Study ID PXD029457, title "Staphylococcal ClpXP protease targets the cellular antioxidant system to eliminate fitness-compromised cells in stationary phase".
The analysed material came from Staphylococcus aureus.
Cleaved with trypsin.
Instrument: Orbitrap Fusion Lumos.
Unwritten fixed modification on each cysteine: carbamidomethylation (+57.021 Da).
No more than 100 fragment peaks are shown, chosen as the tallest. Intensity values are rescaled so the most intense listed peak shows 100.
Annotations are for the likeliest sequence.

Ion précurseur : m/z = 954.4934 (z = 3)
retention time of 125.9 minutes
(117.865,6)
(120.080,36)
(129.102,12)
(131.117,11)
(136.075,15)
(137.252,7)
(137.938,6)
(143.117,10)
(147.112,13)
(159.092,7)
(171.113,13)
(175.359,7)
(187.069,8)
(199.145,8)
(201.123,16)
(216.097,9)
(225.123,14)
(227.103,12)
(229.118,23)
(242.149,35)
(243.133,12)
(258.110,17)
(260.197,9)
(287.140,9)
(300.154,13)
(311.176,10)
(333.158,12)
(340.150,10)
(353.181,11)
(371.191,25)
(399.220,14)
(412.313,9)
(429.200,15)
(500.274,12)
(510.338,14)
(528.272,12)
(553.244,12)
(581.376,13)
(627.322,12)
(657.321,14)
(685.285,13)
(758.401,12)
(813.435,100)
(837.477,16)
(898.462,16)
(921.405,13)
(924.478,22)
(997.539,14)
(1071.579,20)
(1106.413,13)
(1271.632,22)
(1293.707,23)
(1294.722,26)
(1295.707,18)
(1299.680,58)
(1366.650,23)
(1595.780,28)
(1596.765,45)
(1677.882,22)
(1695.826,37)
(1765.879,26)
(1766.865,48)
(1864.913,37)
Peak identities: 147.112 y1; 260.197 y2; 510.338 y4; 581.376 y5; 528.272 y9^2; 1271.632 y11; 1595.780 y14; 1765.879 y16; 1864.913 y17; 242.149 b2; 371.191 b3; 898.462 b8; 997.539 b9; 129.102 y1-H2O; 627.322 y11-H2O^2; 924.478 y17-NH3^2; 225.123 b2-NH3; 353.181 b3-H2O; 300.154 EGL internal; 399.220 VEGL internal; 429.200 EGLE internal
Leading candidate: IQEVEGLEVVAVND[Dehydrated]LTDDDMLAHLLK (very low, 30%); or something unlisted (medium, 70%)
Measured neutral mass: 2860.458 Da